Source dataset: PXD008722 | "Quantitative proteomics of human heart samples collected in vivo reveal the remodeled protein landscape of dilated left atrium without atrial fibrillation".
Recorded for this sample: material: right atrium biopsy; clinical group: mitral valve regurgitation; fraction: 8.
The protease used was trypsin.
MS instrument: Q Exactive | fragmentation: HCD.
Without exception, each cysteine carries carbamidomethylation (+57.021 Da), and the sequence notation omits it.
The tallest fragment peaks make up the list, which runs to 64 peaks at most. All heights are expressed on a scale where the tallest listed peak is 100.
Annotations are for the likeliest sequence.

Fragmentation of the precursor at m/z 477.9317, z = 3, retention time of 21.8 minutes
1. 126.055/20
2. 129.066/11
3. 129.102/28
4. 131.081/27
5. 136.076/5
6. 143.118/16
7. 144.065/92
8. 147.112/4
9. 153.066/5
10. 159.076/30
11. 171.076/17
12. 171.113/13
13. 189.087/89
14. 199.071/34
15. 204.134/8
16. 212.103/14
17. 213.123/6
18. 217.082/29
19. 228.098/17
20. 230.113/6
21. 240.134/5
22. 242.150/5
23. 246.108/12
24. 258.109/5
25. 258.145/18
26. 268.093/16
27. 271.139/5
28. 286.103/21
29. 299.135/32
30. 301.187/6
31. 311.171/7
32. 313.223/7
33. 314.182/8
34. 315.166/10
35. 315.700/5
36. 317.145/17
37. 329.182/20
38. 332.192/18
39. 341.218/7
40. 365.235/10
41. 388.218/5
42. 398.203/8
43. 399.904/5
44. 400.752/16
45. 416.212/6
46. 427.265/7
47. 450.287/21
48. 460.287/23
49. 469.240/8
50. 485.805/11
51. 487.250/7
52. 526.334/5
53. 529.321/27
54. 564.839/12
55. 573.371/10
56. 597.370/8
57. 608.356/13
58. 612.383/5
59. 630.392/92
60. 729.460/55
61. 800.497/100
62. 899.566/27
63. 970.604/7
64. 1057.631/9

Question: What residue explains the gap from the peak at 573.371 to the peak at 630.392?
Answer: Observed 57.021, residue mass 57.021, matched to glycine (G).

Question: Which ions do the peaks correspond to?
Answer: y1-H2O (129.102), int. SA-CO (131.081), int. AV-CO (143.118), y1 (147.112), int. SA (159.076), int. AV (171.113), a2 (189.087), b2-H2O (199.071), y2 (204.134), int. ASA-H2O (212.103), b2 (217.082), int. SAS-H2O (228.098), int. ASA (230.113), int. SAV-H2O (240.134), int. AVA (242.150), int. SAS (246.108), int. SAV (258.145), b3-H2O (286.103), y3-H2O (314.182), y3-NH3 (315.166), y6++ (315.700), int. SASA (317.145), int. ASAV (329.182), y3 (332.192), int. AVAV (341.218), y7++ (365.235), y8++ (400.752), int. GLKQ (427.265), y9++ (450.287), y4 (460.287), y10++ (485.805), y11++ (529.321), y12++ (564.839), y5 (573.371), y13++ (608.356), y6 (630.392), y7 (729.460), y8 (800.497), y9 (899.566), y10 (970.604), y11 (1057.631)

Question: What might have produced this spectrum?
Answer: DTSASAVAVGLKQGK, 99%

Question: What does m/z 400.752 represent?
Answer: The peak at m/z 400.752 is the ion y8++, which here means the last 8 residues (AVGLKQGK), charge 2+.

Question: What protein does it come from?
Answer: Trifunctional enzyme subunit alpha, mitochondrial (HADHA, P40939), residues 520 to 534.

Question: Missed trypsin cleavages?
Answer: Cleavage was missed after K12, for a total of 1.